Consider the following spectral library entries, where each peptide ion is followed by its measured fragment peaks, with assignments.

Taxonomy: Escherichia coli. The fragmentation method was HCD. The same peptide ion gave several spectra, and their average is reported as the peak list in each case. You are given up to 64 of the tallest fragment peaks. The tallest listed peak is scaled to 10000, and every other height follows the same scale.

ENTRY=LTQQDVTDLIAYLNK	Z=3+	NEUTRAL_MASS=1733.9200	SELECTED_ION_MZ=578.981
Mass      Rel. Int. Ion
=============================
120.082   3457
129.103   4709      y1-H2O
130.087   1176      y1-NH3
136.077   4219      immonium Y
143.083   1006
147.114   1951      y1
150.059   1365
157.135   1917      internal-IA-CO
169.134   979
171.150   4771
175.120   1081
183.114   1042      internal-VT-H2O
183.150   1455
185.130   1433      internal-IA
185.166   967
186.125   1296
187.109   1000
187.145   1230      a2
197.130   1300      b2-H2O
199.146   4431
199.181   1501
200.141   1384      internal-LN-CO
201.125   1769      internal-VT
203.141   2139
207.114   1226      internal-AY-CO
213.088   1008
215.140   4250      b2
217.083   1910      internal-TD
217.137   1422
226.120   2152
227.104   1975
228.135   1647      internal-LN
229.119   1356      internal-DL
229.156   4897
230.115   2069      internal-TQ
235.109   2023      internal-AY
243.139   946
244.131   3330      y2-NH3
256.167   1388
261.157   5342      y2
326.210   2878
341.185   1053
374.241   3225      y3
376.155   1223
475.006   1439
537.308   3992      y4
583.328   2056
584.319   1654
586.287   3093      b5
608.344   10000     y5
614.318   1616
667.346   979       b6-H2O
685.356   2281      b6
721.428   4392      y6
770.388   1116
788.413   1794
810.415   1156
834.508   1006      y7
883.434   1416
901.431   3511      b8
949.539   1143      y8
1014.524  1135      b9
1043.559  1025
1202.584  1000
Posterior probability: 0.99

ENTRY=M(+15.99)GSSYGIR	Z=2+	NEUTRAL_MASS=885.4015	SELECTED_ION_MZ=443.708
Mass      Rel. Int. Ion
=============================
120.081   2241
129.103   2299
130.087   1424
136.076   2903      immonium Y
141.066   1042      b2-CH4SO
142.098   890
143.118   1489
147.113   2254
157.108   420       y1-H2O
158.093   1266      y1-NH3
171.113   1724
175.119   10000     y1
205.065   986       b2
225.160   546
239.094   457
249.160   555
257.161   4515
267.150   878
268.152   1123
269.155   1174
270.182   1289
272.161   947
295.184   812
296.187   1024
302.692   1123
345.224   2251      y3
355.125   587
402.702   622
409.256   961
411.710   1027      precursor-CH4SO++
426.285   767
427.267   3016
508.288   1254      y4
595.322   1778      y5
682.353   1151      y6
739.374   1082      y7
749.359   2657
Posterior probability: 0.99

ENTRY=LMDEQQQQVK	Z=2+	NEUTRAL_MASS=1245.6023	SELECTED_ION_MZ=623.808
Mass      Rel. Int. Ion
=============================
101.071   1026      immonium Q
102.055   386       immonium E
104.053   1167      immonium M
110.072   1342
120.081   602
124.112   873
129.066   479
129.102   2180      y1-H2O
130.086   1516      y1-NH3
136.076   671
147.113   2717      y1
169.133   10000
175.119   1670
197.128   284
217.082   532       internal-DE-CO
217.137   6865      a2
219.079   527       internal-MD-CO
239.114   477
240.098   1161      internal-EQ-H2O
245.077   934       internal-DE
245.132   1133      b2
246.181   900       y2
247.074   708       internal-MD
257.124   1130      internal-QQ
258.107   380       internal-EQ
356.229   576       y3-H2O
357.213   705       y3-NH3
360.159   917       b3
368.156   1060
373.135   643       internal-DEQ
374.240   802       y3
376.116   306       internal-MDE
385.182   611       internal-QQQ
484.289   419       y4-H2O
485.273   867       y4-NH3
501.193   545       internal-DEQQ
502.298   849       y4
613.332   762       y5-NH3
629.252   518
630.356   1017      y5
741.389   754       y6-NH3
757.308   345
758.417   991       y6
869.443   345       y7-H2O
887.457   1154      y7
985.457   778       y8-NH3
1002.485  4656      y8
1133.524  940       y9
Posterior probability: 0.99